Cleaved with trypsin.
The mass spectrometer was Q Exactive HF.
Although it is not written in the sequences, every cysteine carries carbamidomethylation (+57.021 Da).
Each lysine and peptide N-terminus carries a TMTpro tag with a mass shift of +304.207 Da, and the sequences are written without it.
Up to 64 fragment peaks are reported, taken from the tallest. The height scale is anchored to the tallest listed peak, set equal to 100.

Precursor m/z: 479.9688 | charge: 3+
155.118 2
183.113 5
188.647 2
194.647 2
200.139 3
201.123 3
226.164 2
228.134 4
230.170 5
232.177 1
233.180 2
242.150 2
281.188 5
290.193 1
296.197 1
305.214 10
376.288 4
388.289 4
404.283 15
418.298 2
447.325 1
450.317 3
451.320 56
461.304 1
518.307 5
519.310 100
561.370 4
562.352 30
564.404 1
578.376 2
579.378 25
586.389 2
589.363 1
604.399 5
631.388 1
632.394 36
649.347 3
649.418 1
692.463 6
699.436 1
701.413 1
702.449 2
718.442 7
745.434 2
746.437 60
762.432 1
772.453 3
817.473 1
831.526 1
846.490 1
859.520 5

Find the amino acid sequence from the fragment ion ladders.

Precursor m/z 479.9688 at 3+ works out to 1436.885 Da neutral mass.

Start at 19.018 (water plus a proton) and follow the y series from the C-terminus:
y1 451.320: +432.302 = K(+304.21)
y2 579.378: +128.058 = Q
y3 692.463: +113.085 = L/I
Delta mass, final y ion to intact peptide (MH+): 745.43 = unidentified residues

b series from the N-terminal end, starting value H+ (1.007):
b1 404.283: +403.276 = V with the terminal +304.21
b2 519.310: +115.027 = D
b3 632.394: +113.084 = L/I
b4 746.437: +114.043 = N
b5 859.520: +113.083 = L/I
Last b ion to whole peptide (MH+, less water): 560.36 = possibly K(+304.21) + Q (order not shown)

The assignment is VDINLQK, and calculation gives its mass as 1436.885 Da. The steps do not tell L from I, so the letters chosen there are not shown by the ladders.

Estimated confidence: 99%
Assignments: 200.14 (int IN-CO); 226.16 (y1++); 228.13 (int IN); 242.15 (int LQ); 290.19 (y2++); 305.21 (whole tag); 376.29 (a1); 404.28 (b1); 451.32 (y1); 519.31 (b2); 561.37 (y2-H2O); 562.35 (y2-NH3); 579.38 (y2); 604.40 (a3); 632.39 (b3); 692.46 (y3); 718.44 (a4); 746.44 (b4); 831.53 (a5); 859.52 (b5)